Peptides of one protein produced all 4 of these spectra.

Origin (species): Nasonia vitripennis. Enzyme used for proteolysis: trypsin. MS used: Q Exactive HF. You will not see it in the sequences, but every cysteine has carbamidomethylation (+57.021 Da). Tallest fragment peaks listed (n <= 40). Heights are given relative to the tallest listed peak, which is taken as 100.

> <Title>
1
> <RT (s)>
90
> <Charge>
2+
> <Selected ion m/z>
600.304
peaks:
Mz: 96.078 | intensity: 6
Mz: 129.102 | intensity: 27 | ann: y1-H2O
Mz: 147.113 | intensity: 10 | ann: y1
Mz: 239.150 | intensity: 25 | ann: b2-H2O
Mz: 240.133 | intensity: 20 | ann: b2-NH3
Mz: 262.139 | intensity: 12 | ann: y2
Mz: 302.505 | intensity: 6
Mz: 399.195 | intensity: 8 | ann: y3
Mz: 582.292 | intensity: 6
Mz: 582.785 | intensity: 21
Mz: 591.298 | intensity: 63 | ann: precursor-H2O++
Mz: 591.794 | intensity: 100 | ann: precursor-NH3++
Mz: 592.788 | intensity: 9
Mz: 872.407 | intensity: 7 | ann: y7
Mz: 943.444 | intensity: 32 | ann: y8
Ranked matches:
- QKAETDKHDK, 0.99

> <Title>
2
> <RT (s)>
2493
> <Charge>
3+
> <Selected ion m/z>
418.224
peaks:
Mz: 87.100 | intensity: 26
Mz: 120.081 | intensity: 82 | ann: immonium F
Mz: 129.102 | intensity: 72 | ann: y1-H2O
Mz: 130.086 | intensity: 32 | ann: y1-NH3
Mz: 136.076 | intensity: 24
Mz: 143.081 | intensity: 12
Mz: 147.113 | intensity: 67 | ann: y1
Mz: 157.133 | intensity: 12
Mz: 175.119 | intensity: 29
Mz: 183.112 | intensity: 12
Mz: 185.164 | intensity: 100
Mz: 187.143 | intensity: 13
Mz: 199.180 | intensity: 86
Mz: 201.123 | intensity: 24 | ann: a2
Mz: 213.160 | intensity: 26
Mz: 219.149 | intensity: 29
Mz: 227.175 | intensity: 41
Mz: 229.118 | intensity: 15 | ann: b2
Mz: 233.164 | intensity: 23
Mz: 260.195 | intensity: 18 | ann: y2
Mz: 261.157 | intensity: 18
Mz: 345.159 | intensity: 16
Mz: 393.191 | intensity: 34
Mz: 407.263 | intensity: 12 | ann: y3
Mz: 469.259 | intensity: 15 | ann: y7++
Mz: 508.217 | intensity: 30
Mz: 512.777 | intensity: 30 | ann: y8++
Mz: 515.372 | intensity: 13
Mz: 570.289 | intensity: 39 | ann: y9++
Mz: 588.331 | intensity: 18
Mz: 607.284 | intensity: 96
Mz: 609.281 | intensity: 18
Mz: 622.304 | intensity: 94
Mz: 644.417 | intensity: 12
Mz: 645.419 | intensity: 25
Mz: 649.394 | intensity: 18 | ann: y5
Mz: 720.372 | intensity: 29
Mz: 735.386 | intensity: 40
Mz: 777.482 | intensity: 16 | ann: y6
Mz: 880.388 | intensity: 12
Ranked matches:
- LDSCKELFIK, 0.99

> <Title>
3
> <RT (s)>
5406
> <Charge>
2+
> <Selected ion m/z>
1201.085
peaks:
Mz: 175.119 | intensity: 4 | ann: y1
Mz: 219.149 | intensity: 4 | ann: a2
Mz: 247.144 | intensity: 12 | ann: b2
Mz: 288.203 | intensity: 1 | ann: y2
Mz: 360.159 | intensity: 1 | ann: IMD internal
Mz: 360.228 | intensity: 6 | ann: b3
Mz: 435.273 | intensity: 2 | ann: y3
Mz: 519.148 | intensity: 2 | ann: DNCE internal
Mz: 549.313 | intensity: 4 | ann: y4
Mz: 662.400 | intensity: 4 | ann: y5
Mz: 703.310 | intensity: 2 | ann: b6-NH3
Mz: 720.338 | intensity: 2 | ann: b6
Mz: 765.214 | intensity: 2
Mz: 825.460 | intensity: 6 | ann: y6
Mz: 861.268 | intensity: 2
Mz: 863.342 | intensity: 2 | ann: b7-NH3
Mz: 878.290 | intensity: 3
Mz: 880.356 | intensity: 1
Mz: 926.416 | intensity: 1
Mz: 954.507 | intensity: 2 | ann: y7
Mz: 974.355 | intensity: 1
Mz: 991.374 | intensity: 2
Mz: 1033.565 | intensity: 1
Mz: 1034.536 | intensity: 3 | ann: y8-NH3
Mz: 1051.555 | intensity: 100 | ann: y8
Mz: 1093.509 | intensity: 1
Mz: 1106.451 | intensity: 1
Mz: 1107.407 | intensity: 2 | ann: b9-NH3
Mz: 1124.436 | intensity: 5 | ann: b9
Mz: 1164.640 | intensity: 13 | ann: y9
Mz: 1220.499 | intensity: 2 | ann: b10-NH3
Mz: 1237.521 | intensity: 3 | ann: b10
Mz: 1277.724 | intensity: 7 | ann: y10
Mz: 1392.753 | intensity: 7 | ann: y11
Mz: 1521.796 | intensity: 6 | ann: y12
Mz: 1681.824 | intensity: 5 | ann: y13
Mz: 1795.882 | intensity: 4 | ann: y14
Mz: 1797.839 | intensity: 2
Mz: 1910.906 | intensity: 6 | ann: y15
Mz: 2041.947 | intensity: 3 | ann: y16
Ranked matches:
- VFIMDNCEDLIPEYLNFIR, 0.99

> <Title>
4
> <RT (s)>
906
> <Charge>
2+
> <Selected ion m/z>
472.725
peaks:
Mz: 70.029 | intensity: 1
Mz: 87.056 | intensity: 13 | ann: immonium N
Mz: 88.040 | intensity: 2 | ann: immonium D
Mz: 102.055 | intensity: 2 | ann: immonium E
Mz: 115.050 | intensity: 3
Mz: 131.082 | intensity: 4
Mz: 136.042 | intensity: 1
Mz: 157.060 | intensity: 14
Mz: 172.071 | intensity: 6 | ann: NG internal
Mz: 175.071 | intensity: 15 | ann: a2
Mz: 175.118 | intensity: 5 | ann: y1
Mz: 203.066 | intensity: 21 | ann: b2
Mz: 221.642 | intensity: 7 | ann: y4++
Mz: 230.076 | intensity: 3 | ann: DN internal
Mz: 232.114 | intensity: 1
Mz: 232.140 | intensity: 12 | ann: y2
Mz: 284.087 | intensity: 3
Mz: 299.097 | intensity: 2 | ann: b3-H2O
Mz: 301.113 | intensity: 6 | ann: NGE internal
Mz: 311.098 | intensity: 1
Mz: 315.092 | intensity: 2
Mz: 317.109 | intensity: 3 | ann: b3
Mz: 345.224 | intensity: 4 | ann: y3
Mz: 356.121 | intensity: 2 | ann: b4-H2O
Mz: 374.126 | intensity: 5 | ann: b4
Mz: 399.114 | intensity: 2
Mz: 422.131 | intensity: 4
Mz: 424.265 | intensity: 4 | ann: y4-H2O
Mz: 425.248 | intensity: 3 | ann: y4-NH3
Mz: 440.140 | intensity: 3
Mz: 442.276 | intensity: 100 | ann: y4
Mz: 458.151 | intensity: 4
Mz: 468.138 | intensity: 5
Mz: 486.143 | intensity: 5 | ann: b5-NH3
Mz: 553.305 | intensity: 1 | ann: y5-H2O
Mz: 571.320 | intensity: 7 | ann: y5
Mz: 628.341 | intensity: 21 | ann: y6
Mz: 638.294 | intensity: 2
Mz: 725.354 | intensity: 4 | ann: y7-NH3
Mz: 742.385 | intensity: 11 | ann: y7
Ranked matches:
- SDNGEPIGR, 0.99

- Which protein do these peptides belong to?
  Heat shock protein 83 (A0A7M7J988).

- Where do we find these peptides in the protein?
  LDSCKELFIK (66-75), SDNGEPIGR (170-178), VFIMDNCEDLIPEYLNFIR (358-376), QKAETDKHDK (638-647).

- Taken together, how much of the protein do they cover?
  Together they cover 48 out of 721 residues (7%).